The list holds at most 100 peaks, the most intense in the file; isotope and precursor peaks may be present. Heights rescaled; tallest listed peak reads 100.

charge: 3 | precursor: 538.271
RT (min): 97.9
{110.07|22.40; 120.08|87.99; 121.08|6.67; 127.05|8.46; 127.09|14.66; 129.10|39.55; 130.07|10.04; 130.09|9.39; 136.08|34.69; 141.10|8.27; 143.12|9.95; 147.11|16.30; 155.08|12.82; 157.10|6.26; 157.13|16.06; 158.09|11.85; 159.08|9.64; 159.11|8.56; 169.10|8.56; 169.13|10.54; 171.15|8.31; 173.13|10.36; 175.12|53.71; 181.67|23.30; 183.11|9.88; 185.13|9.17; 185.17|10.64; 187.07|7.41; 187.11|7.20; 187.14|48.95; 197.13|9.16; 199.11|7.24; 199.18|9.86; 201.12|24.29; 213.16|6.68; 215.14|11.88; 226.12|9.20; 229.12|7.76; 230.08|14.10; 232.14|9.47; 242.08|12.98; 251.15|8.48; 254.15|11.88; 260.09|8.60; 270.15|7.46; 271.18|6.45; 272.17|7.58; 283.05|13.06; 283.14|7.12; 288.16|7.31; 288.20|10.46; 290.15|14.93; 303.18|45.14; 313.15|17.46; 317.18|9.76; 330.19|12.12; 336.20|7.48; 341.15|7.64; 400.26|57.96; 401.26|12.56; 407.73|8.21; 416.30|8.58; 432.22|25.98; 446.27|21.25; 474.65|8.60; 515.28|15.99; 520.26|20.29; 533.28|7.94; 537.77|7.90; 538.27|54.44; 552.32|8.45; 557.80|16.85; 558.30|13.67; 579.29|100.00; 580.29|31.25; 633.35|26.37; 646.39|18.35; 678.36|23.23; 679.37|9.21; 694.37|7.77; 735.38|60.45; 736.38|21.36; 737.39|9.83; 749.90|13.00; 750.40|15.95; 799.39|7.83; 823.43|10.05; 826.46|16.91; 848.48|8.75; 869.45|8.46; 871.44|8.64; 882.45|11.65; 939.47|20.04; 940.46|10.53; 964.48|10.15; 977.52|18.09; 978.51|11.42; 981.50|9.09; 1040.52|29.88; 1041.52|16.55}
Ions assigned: 175.12 (y1), 303.18 (y2), 432.22 (y3), 579.29 (y4), 290.15 (y4^2), 678.36 (y5), 735.38 (y6), 882.45 (y7), 939.47 (y8), 1040.52 (y9), 260.09 (b3), 158.09 (y1-NH3), 242.08 (b3-H2O), 341.15 (b4-H2O), 538.27 (precursor^3), 270.15 (internal SVT-H2O), 288.16 (internal SVT), 120.08 (imm. F), 121.08 (imm. F 13C), 580.29 (y4 13C), 679.37 (y5 13C), 736.38 (y6 13C), 737.39 (y6 13C2), 1041.52 (y9 13C)
ID: GDSVTITGFGVFEQR 0.99
Theoretical neutral mass: 1611.7893 Da | Bonds covered: 10 of 14 | Taxon: Mycobacterium tuberculosis | Order not shown by the fragments: G1-S3, V4-I6

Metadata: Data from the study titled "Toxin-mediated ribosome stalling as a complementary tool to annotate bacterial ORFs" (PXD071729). The biological material was derived from Mycobacterium tuberculosis H37Rv. enzyme=trypsin. MS used: Orbitrap Eclipse.